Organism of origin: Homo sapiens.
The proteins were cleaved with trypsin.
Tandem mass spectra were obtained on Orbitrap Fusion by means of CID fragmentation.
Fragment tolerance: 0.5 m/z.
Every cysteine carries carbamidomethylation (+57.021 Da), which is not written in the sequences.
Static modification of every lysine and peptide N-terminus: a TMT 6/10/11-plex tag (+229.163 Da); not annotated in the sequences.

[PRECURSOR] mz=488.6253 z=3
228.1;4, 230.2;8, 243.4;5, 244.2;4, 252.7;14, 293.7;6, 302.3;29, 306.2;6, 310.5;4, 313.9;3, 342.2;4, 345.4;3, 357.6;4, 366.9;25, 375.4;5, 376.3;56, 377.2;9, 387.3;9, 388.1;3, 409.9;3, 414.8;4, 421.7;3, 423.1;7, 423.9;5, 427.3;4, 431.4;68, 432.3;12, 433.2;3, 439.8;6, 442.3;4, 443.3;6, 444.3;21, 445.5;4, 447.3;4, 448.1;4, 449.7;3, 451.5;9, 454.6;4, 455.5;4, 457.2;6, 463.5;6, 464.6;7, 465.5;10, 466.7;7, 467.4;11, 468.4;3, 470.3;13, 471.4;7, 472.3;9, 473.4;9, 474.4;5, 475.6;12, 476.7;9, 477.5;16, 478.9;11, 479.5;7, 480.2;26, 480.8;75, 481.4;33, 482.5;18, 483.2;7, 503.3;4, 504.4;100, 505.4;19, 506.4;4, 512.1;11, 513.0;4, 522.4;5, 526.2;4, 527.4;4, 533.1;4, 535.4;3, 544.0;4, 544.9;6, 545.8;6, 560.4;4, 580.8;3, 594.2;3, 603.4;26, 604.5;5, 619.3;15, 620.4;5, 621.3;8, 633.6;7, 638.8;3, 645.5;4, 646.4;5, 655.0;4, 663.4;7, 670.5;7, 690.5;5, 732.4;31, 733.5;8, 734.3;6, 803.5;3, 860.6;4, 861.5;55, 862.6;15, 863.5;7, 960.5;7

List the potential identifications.
1. NFQIEVQK: very high, 98%

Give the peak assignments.
252.7  y2(2+)
302.3  y3(2+)
366.9  y4(2+) or b4(2+)
376.3  y1
377.2  y1 M+1
431.4  b5(2+)
480.8  b6(2+)
504.4  y2
505.4  y2 M+1
603.4  y3
604.5  y3 M+1
619.3  b3
620.4  b3 M+1
732.4  y4 or b4
861.5  b5
862.6  b5 M+1
960.5  b6